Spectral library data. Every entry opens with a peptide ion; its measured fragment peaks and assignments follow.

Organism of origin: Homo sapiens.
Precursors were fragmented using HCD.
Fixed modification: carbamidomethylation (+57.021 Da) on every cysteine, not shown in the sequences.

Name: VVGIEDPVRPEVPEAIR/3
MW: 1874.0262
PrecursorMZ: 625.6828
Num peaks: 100
110.071 2
120.081 2
129.102 35
136.076 9
143.118 4 internal GI-CO
169.133 2 internal PV-CO
171.113 3 internal GI
171.149 39 a2
173.128 2
175.119 8 y1
182.081 3
183.149 3
185.092 2 internal DP-CO
185.164 3
186.124 2
197.128 3 internal PV
199.144 15 b2
201.123 2
211.144 1
213.087 2 internal DP
213.160 1
215.139 4 internal IE-CO
227.103 1 internal PE
233.094 2
242.186 2
243.134 1 internal IE
247.144 1
253.118 2
256.093 1
256.165 9 b3
265.004 2
288.203 1 y2
292.164 3
313.023 2
314.146 2
326.171 1 internal PEV
336.202 1
341.254 3
345.225 1
359.240 5 y3
360.705 6
399.224 1 internal VGIE
409.219 1
424.753 2
452.235 2
487.215 1
510.268 6
547.304 3
585.338 3 y5
600.299 2
623.353 5 y11-NH3²⁺
631.864 58 y11²⁺
660.350 2
680.868 1 y12-NH3²⁺
683.057 2
684.404 3 y6
689.378 12 y12²⁺
694.303 1
697.707 1
707.342 2
709.388 1
718.354 1
720.403 30
724.397 2
730.368 1
736.051 4
744.893 2 y13-H2O²⁺
753.898 22 y13²⁺
767.404 1
768.366 2
778.750 1
781.437 1
794.435 1
806.404 1
807.388 1
810.441 6 y14²⁺
817.414 1
821.434 1
824.359 3
825.379 2
830.440 2 y15-NH3²⁺
838.951 100 y15²⁺
845.467 2
846.457 1
848.499 2
849.489 1
867.456 2
883.478 2
888.485 10 y16²⁺
903.463 2
904.486 2
910.501 6 y8
937.442 2
993.502 2
1036.556 1
1049.536 2
1050.526 1
1092.572 2
1245.585 1
1318.664 2
Estimated confidence: confident

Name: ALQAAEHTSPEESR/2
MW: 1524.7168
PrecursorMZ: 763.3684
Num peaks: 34
110.072 4 Imm-H
157.134 13 a2
175.119 6 y1
185.128 8 b2
200.104 8 internal QA
210.864 6
230.369 6
242.152 10 internal LQ
257.965 7
262.151 43 y2
313.186 46 b3
384.225 36 b4
455.262 27 b5
571.758 9 y10²⁺
584.310 9 b6
607.284 18 y11²⁺
617.293 40 y5
653.782 10
662.304 14 y12-H2O²⁺
662.794 37 y12-NH3²⁺
671.302 13 y12²⁺
704.323 73 y6
721.365 11 b7
754.364 40 precursor-H2O²⁺
805.373 86 y7
822.413 9 b8
909.451 10 b9
942.432 100 y8
1071.475 46 y9
1142.510 51 y10
1213.550 46 y11
1264.584 10 b12
1314.616 10
1434.796 9
Estimated confidence: confident

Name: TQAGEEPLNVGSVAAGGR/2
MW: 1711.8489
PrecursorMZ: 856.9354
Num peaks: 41
119.082 5
127.069 2
187.072 3 internal GE
195.077 6
223.993 2
230.114 38 b2
289.163 5 y3
301.153 15 b3
318.335 3
324.919 3
336.452 3
358.174 5 b4
359.159 4
360.200 7 y4
374.408 3
387.151 11 internal AGEE
431.236 13 y5
487.216 6 b5
496.996 6
509.991 4
519.230 4
530.305 5 y6
535.294 3
549.303 10 y12²⁺
559.391 4
598.247 12 b6-H2O
674.362 40 y8
742.881 5
773.429 6 y9
808.376 4 b8-H2O
887.473 22 y10
1097.608 100 y12
1099.632 7
1152.444 4
1204.750 4
1226.645 24 y13
1355.699 4 y14
1412.735 13 y15
1473.130 6
1483.778 21
1484.746 18
Estimated confidence: confident